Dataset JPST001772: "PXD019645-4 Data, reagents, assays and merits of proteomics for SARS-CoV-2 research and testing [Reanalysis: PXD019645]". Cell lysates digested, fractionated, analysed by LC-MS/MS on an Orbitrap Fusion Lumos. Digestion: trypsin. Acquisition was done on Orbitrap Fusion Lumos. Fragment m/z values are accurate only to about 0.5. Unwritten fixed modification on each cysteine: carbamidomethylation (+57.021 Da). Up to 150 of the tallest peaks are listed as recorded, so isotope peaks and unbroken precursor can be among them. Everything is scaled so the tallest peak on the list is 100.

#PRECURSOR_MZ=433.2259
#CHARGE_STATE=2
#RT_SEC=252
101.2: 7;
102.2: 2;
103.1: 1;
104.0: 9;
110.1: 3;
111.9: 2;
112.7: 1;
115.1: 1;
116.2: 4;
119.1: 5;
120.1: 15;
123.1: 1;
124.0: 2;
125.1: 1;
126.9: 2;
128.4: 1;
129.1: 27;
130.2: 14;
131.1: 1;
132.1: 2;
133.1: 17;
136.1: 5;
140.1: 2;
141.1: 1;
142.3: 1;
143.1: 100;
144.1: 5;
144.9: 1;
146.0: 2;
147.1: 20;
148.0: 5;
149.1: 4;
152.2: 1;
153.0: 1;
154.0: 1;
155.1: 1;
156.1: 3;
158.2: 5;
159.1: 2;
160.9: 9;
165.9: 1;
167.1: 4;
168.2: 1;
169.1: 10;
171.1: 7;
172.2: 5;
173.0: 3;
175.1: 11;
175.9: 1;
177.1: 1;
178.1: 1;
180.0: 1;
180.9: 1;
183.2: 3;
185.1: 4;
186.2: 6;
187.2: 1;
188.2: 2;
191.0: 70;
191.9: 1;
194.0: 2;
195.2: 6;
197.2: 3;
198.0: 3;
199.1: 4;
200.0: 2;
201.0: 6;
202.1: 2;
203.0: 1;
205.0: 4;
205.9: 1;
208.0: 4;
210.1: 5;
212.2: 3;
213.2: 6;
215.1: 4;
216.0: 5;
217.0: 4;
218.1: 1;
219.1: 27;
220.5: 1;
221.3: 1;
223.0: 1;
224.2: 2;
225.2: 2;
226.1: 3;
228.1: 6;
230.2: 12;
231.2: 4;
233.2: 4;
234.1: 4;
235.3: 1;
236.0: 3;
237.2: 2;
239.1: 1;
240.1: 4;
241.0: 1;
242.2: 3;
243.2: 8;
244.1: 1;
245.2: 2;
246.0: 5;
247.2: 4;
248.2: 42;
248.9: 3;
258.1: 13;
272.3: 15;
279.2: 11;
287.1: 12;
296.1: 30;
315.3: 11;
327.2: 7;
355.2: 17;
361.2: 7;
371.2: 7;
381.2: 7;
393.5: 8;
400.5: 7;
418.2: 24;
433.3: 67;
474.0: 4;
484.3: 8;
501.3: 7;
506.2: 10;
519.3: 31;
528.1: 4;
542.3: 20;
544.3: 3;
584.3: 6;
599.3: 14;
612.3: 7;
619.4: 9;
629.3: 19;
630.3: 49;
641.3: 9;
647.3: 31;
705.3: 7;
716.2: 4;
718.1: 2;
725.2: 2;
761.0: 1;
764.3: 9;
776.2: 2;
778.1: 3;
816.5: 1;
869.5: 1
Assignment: SMQTGITK 99%
Modified residues: none | Calculated mass: 864.4375 Da | Intensity explained: 32% | Bond coverage: 6 of 7 | Precursor neutral mass: 864.437 Da
Fragment ions: 104.0 [M immonium]; 129.1 [y1-H2O]; 147.1 [y1]; 191.0 [a2]; 219.1 [b2]; 230.2 [y2-H2O]; 248.2 [y2]; 361.2 [y3]; 418.2 [y4]; 519.3 [y5]; 629.3 [y6-H2O]; 630.3 [y6-NH3]; 647.3 [y6]